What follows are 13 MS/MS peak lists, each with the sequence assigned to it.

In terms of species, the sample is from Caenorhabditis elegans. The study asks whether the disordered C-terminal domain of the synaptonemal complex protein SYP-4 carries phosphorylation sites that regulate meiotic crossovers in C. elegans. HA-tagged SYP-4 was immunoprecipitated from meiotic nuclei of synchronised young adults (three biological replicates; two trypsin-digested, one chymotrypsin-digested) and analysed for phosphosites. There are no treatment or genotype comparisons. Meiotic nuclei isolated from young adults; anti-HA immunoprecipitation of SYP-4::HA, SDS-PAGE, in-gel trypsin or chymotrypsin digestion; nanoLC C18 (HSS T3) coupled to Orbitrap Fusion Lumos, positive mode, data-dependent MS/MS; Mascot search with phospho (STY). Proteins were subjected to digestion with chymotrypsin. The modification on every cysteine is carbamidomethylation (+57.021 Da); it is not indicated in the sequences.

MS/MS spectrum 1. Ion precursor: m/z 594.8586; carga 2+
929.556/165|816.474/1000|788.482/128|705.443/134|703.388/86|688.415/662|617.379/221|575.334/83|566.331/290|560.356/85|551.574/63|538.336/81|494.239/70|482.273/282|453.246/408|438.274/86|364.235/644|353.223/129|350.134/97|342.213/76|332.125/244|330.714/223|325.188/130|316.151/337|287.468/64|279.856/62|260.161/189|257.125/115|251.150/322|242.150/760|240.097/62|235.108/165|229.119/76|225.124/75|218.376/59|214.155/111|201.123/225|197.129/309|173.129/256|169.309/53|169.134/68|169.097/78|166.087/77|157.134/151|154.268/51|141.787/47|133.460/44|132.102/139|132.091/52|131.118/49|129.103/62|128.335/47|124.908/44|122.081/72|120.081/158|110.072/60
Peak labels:
imm H 110.072
y1 132.102
y2-H2O 242.150
b2 251.150
int. GAQ 257.125
y2 260.161
int. PVGA 325.188
b3 364.235
int. PVGAQ 453.246
b5 560.356
int. PVGAQI 566.331
b6 617.379
b7 688.415
a8 788.482
b8 816.474
b9 929.556
Interpretation: IHLPVGAQIQL
Posterior probability: 0.99

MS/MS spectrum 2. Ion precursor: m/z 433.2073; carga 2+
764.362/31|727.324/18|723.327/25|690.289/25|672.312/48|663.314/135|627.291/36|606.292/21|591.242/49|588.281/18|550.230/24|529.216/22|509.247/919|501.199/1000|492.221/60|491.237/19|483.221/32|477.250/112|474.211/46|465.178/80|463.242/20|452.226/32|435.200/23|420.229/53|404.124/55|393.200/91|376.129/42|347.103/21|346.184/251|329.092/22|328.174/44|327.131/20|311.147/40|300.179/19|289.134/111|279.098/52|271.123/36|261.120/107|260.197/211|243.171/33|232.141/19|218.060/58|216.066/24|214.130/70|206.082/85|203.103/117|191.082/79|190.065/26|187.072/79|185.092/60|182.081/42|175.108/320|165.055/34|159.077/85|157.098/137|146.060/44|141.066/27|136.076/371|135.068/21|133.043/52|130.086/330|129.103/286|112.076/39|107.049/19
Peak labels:
imm C(cam) 133.043
a2 175.108
b2-H2O 185.092
b2 203.103
y2-NH3 243.171
y2 260.197
y3 420.229
y4 477.250
y5-H2O 588.281
y5 606.292
y6 663.314
y7 764.362
Interpretation: TTGEGCKL
Posterior probability: 0.99

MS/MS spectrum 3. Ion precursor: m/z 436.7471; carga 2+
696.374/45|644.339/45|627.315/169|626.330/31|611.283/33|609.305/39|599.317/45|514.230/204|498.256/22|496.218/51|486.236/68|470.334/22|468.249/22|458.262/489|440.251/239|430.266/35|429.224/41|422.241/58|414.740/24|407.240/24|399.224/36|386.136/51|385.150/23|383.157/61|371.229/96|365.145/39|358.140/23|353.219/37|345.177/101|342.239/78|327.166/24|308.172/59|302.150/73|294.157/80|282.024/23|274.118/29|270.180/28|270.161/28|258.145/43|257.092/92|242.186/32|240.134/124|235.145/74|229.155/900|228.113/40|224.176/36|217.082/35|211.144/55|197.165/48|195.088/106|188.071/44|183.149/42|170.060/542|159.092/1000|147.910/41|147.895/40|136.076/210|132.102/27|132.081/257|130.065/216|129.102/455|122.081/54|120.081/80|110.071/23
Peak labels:
y1 132.102
imm W 159.092
y2-H2O 211.144
int. ES 217.082
b2-H2O 224.176
y2 229.155
int. KE-H2O 240.134
b2 242.186
int. KE 258.145
int. SW 274.118
int. KES-H2O 327.166
int. KES 345.177
b3-H2O 353.219
b3 371.229
a4 430.266
b4-H2O 440.251
b4 458.262
b5-H2O 626.330
b5-NH3 627.315
b5 644.339
Interpretation: IKESWPL
Posterior probability: 0.90

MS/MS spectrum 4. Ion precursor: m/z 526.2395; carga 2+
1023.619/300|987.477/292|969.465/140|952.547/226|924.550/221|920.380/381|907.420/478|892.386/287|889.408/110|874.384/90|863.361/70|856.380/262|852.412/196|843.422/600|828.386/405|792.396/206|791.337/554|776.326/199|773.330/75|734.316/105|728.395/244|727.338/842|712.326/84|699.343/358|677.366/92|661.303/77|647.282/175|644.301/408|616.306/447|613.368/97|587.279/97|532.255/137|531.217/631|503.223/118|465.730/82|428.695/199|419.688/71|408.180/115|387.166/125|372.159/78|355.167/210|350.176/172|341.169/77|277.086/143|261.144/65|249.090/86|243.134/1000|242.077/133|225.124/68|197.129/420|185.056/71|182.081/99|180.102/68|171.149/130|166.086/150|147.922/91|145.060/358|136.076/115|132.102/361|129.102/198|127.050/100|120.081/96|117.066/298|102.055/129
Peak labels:
imm E 102.055
a2 117.066
b2-H2O 127.050
y1 132.102
b2 145.060
b3-H2O 242.077
y2-H2O 243.134
y2 261.144
b7-H2O++ 387.166
y3 408.180
a5 503.223
b5 531.217
int. DRLM(ox) 532.255
y5-CH4SO 613.368
a6 616.306
b6 644.301
y5 677.366
b7-CH4SO 727.338
y6-CH4SO 728.395
b7-H2O 773.330
b7 791.337
y6 792.396
y7-CH4SO 843.422
b8-CH4SO 856.380
y7-H2O 889.408
a8 892.386
y7 907.420
b8 920.380
Interpretation: GSDDRLM(ox)EL
Posterior probability: 0.99

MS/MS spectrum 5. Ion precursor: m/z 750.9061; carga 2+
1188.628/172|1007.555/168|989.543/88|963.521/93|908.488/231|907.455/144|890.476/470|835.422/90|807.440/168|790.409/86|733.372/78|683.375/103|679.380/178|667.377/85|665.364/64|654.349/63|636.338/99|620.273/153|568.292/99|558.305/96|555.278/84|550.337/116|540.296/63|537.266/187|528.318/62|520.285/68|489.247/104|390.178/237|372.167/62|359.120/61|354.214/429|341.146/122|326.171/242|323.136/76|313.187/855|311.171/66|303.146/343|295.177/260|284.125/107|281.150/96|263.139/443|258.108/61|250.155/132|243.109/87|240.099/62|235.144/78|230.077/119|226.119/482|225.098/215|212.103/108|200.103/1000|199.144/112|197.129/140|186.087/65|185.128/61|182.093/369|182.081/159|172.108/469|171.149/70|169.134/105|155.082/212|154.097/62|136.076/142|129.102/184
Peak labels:
imm Y 136.076
a2 172.108
y1 182.081
b2-H2O 182.093
b2 200.103
y2-H2O 263.139
y2 281.150
b3-H2O 295.177
b3 313.187
int. PVE 326.171
int. PQK 354.214
b5-H2O 520.285
int. PQKPV 550.337
int. PVEQT 555.278
int. PVEQTV 654.349
int. PQKPVE 679.380
y7 835.422
y8 963.521
y10 1188.628
Interpretation: QAIPQKPVEQTVY
Posterior probability: 0.90

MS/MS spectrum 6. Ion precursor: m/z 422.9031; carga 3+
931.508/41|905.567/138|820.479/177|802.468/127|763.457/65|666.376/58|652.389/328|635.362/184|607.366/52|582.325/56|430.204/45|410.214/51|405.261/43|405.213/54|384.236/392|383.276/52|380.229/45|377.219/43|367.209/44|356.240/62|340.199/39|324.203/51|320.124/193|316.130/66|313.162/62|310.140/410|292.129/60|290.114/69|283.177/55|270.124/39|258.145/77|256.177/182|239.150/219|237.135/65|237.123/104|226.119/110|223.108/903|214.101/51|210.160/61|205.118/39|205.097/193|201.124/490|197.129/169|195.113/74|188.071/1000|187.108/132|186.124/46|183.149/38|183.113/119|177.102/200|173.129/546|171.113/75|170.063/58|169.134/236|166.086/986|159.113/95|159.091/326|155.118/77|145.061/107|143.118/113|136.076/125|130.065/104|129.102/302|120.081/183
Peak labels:
b2-NH3++ 120.081
imm W 159.091
y1 205.097
b2-NH3 239.150
b2 256.177
int. PGK 283.177
y2-H2O 316.130
int. PGKG 340.199
a3 356.240
b3-NH3 367.209
int. PPGK 380.229
b3 384.236
int. PGKGLE 582.325
a6 607.366
b6 635.362
b7 763.457
b8-H2O 802.468
b8 820.479
Interpretation: VRQPPGKGLEW
Posterior probability: 0.98

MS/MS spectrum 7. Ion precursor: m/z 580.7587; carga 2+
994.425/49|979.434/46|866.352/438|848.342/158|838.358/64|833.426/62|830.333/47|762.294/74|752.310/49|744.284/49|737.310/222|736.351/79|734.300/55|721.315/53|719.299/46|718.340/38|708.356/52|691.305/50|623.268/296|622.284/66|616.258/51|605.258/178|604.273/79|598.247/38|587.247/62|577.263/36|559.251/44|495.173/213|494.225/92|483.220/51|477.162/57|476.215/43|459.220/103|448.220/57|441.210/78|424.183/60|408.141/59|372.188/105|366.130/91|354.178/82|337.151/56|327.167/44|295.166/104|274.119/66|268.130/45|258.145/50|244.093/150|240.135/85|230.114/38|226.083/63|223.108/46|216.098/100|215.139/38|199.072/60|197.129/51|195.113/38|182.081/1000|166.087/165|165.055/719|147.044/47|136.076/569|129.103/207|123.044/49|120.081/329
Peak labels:
imm Y 136.076
y1 182.081
a2 216.098
b2-H2O 226.083
b4++ 230.114
int. EK-H2O 240.135
b2 244.093
int. EK 258.145
y2 295.166
b3-H2O 354.178
int. SYD 366.130
b3 372.188
int. YDE 408.141
b4-H2O 441.210
b4 459.220
int. KSYD 494.225
int. SYDE 495.173
b5-H2O 604.273
b5-NH3 605.258
b5 622.284
b6-H2O 719.299
b6 737.310
a7 838.358
b7-H2O 848.342
b7 866.352
b8 979.434
Interpretation: NEKSYDEIY
Posterior probability: 0.98

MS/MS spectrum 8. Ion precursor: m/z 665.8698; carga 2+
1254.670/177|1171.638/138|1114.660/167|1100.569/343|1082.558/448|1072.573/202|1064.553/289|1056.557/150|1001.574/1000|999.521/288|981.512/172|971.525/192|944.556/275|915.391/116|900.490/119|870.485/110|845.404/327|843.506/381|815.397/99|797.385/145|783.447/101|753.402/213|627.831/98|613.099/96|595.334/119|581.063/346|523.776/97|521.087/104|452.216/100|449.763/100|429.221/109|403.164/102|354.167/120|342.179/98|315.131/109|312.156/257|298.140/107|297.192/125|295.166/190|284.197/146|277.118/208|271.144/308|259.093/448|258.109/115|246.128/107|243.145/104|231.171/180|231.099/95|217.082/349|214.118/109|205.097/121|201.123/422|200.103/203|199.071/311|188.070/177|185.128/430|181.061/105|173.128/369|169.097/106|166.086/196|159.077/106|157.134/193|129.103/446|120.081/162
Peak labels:
b2-H2O 199.071
b2 217.082
y2 231.171
b3-H2O 312.156
int. TGNR 429.221
b8-H2O 797.385
b8 815.397
y8 843.506
y9 944.556
a10 971.525
b10-H2O 981.512
b10 999.521
y10 1001.574
a11 1072.573
b11-H2O 1082.558
b11 1100.569
y11 1114.660
Interpretation: ESLGTGNRIATVL
Posterior probability: 0.99

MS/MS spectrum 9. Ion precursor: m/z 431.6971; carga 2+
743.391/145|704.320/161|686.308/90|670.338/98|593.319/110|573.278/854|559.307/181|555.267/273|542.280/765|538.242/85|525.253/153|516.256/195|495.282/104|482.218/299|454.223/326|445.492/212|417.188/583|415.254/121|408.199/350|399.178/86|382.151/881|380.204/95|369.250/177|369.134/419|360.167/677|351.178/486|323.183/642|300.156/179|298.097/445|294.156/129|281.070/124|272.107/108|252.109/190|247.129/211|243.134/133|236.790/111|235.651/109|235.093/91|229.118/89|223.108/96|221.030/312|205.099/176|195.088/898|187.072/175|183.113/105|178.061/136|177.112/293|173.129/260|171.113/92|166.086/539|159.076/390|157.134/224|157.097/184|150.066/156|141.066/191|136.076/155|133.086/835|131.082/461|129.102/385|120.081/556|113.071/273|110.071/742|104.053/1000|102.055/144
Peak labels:
imm M 104.053
imm H 110.071
imm F 120.081
a2 131.082
b2-H2O 141.066
b2 159.076
y1 166.086
y2-H2O 205.099
y2 223.108
int. GHG 252.109
b3-H2O 272.107
int. VGH 294.156
int. GVGH 351.178
y3 360.167
y4-H2O 399.178
y4 417.188
y5 516.256
y6 573.278
y7 704.320
Interpretation: GTMGVGHGF
Posterior probability: 0.99

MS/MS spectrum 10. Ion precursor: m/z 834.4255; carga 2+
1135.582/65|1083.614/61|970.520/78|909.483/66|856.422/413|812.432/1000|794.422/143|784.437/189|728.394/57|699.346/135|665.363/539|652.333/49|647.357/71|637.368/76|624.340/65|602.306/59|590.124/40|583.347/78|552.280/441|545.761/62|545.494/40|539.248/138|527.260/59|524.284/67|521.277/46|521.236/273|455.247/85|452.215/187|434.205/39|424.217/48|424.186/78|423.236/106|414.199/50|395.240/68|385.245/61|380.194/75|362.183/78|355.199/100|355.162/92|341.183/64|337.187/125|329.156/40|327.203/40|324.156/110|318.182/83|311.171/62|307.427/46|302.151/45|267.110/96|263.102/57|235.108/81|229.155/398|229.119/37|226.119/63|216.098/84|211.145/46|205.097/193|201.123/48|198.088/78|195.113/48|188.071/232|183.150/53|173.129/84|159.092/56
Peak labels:
imm W 159.092
int. SL-CO 173.129
int. PP 195.113
int. QS-H2O 198.088
int. SL 201.123
y1 205.097
int. QS 216.098
int. HE 267.110
y2 318.182
int. PPE 324.156
int. PEQ 355.162
int. IHE-H2O 362.183
int. IHE 380.194
a4 395.240
b4 423.236
int. PPEQ 452.215
b8++ 455.247
a5 524.284
int. HELF 527.260
int. PPEQS 539.248
b5 552.280
a6 637.368
b6-H2O 647.357
int. PPEQSL 652.333
b6 665.363
a7 784.437
b7-H2O 794.422
b7 812.432
y7 856.422
b8 909.483
b10 1135.582
Interpretation: TAIHELFPPEQSLW
Posterior probability: 0.99

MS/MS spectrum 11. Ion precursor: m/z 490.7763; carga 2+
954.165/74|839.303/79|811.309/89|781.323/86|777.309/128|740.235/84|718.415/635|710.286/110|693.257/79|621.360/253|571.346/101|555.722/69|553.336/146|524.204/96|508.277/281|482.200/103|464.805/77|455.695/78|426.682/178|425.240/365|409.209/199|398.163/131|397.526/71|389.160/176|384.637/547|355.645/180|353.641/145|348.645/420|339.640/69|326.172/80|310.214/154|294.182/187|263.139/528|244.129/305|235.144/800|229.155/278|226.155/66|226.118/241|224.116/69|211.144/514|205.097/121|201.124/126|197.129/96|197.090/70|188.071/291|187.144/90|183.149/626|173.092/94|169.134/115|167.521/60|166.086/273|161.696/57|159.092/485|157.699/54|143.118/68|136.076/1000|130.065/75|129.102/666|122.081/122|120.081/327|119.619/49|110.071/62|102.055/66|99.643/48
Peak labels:
imm F 120.081
imm Y 136.076
y1 166.086
a2 235.144
b2 263.139
y2 294.182
int. PLV 310.214
y3 409.209
int. PLVD 425.240
y4 508.277
int. PLVDK 553.336
y5 621.360
y6 718.415
Interpretation: VYPLVDKF
Posterior probability: 0.98

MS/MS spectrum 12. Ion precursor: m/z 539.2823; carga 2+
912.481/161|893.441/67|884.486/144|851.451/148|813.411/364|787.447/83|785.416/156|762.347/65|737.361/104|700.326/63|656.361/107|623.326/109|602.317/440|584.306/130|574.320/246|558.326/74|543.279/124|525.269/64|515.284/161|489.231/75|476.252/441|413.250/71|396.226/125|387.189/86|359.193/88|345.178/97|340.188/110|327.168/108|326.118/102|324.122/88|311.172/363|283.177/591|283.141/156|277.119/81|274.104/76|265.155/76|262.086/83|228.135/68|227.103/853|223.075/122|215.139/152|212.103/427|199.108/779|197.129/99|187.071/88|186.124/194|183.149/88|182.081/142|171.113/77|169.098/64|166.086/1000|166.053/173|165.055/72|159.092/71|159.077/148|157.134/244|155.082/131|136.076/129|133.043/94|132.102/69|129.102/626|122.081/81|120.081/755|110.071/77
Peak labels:
imm F 120.081
y1 166.086
b2-NH3 199.108
int. PGG 212.103
y2 265.155
int. ESG 274.104
int. PGGV 311.172
b3-H2O 327.168
b3 345.178
int. ESGI 387.189
y5 476.252
b5 489.231
a6 574.320
b6-H2O 584.306
b6 602.317
a9 785.416
b9 813.411
a10 884.486
b10 912.481
Interpretation: SKESGIPGGVF
Posterior probability: 0.90

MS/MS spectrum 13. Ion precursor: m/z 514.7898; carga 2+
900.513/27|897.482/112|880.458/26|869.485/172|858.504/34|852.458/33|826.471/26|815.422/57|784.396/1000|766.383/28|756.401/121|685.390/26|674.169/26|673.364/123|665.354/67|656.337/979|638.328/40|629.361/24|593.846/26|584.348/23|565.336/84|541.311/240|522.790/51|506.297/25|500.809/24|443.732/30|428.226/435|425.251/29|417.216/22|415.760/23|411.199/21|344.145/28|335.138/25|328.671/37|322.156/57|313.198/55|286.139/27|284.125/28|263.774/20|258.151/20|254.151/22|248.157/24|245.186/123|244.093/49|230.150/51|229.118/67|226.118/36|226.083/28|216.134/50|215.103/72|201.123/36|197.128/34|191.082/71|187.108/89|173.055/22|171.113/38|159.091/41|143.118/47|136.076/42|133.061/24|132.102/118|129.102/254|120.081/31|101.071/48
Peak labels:
imm Q 101.071
y1 132.102
int. VD-CO 187.108
int. DL-CO 201.123
int. VD 215.103
int. DL 229.118
int. DQ 244.093
y2 245.186
b3 313.198
b6++ 328.671
int. DLD 344.145
b4-NH3 411.199
b4 428.226
b5 541.311
b6-H2O 638.328
b6 656.337
a7 756.401
b7-H2O 766.383
b7 784.396
a8 869.485
b8-NH3 880.458
b8 897.482
Interpretation: RGVDLDQLL
Posterior probability: 0.95